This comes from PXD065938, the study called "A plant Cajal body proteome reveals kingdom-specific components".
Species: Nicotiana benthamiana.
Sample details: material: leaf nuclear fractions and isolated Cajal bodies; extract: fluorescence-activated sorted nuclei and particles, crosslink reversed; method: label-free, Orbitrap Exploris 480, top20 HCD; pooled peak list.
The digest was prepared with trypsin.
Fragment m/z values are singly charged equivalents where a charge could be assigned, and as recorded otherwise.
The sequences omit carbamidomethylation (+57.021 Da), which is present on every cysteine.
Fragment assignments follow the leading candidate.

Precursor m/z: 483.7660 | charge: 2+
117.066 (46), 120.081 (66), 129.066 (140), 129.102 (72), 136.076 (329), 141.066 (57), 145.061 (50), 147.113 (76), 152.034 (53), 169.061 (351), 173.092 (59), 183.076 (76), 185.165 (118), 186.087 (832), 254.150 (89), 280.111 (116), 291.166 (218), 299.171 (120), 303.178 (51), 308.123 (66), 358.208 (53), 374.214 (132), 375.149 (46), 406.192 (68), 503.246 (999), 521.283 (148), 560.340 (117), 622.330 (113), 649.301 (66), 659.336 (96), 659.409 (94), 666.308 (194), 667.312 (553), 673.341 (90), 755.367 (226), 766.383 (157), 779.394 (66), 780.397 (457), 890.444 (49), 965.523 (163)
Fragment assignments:
y1 +K: 147.113
y5: 560.340
y6 +V: 659.409
b2 +SG: 145.061
b3 +Y: 308.123
y1-H2O: 129.102
a2: 117.066
Y immonium: 136.076
Leading candidate: SGYVLDGKK
Reliability: fairly confident
PTMs: none; Error: -0.8 ppm; Share of listed intensity explained: 12%; Residues the ladder does not order: S1-G2, L5-K8